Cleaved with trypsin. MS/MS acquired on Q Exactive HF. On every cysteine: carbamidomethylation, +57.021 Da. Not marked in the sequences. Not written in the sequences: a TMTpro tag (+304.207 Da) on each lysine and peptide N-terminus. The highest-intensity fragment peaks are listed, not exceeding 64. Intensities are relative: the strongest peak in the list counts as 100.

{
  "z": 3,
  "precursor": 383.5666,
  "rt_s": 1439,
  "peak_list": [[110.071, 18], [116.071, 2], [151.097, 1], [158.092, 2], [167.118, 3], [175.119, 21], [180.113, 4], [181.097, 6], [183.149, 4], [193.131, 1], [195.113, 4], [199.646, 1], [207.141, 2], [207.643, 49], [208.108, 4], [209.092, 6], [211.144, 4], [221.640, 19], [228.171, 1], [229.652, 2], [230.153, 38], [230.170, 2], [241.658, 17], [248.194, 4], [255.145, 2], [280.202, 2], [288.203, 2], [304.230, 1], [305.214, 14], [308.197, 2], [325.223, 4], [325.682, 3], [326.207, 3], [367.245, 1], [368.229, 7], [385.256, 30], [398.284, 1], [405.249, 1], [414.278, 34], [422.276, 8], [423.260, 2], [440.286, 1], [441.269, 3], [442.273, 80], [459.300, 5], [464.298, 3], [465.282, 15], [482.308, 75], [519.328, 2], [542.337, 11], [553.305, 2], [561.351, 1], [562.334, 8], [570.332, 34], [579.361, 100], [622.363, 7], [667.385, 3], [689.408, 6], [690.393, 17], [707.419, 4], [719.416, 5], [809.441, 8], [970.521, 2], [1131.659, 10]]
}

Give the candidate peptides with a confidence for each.
#1 HQPPPIR: 99%

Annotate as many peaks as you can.
175.119 → y1
288.203 → y2
385.256 → y3
193.131 → y3 2+
482.308 → y4
241.658 → y4 2+
579.361 → y5
707.419 → y6
442.273 → b1
221.640 → b1 2+
570.332 → b2
667.385 → b3
158.092 → y1-NH3
367.245 → y3-H2O
368.229 → y3-NH3
464.298 → y4-H2O
465.282 → y4-NH3
562.334 → y5-NH3
690.393 → y6-NH3
553.305 → b2-NH3
325.682 → b3-NH3 2+
414.278 → a1
542.337 → a2
167.118 → int. PP-CO
183.149 → int. PI-CO
195.113 → int. PP
211.144 → int. PI
308.197 → int. PPI
405.249 → int. PPPI
110.071 → immonium H
305.214 → intact tag

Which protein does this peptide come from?
Dihydropyrimidinase-related protein 1 (Crmp1, Q62950), residues 526 to 532.

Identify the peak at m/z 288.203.
The peak at m/z 288.203 is the ion y2, which here means the last 2 residues (IR), charge 1+.

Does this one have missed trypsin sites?
No site was missed.

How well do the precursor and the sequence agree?
The expected m/z is 383.5668, making the error -0.6 ppm.